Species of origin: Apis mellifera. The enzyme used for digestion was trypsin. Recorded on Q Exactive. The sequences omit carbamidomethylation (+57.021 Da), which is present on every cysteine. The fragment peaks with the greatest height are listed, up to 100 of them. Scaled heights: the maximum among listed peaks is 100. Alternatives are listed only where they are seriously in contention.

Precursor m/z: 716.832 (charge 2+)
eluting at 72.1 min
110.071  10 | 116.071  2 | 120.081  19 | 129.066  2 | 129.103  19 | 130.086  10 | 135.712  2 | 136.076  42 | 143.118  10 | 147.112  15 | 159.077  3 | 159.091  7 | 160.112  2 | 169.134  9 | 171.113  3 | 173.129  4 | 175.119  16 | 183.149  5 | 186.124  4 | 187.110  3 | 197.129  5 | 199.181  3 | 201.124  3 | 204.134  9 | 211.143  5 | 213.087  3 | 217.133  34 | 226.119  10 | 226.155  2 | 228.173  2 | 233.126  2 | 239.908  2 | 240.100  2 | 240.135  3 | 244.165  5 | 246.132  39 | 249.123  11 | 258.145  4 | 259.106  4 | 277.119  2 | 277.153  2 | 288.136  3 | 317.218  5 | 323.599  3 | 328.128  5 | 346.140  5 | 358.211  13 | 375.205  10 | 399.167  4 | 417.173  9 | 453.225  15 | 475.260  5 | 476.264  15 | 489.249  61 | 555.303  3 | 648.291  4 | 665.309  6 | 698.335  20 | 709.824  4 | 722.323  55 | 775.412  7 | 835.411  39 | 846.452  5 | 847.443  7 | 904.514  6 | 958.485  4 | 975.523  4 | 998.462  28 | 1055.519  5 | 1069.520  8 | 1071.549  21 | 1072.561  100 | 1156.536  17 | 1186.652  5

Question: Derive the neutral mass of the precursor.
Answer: 1431.649 Da, calculated as (m/z − 1.00728) × 2.

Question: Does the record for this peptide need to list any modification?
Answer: None.

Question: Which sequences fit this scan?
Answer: EFSAYLGPDFMR
Confidence: 0.99

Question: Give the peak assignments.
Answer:
mz,ion
175.119,y1
453.225,y3
665.309,y5
722.323,y6
835.411,y7
998.462,y8
1069.520,y9
1156.536,y10
277.119,b2
648.291,y5-NH3
259.106,b2-H2O
346.140,b3-H2O
417.173,b4-H2O
249.123,a2
120.081,immonium F
136.076,immonium Y

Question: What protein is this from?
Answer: Melanotransferrin (413167, A0A7M7R699), residues 785 to 796.

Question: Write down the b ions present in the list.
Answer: b2.

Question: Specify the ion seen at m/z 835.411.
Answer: m/z 835.411 represents y7, namely the last 7 residues (LGPDFMR), charge 1+.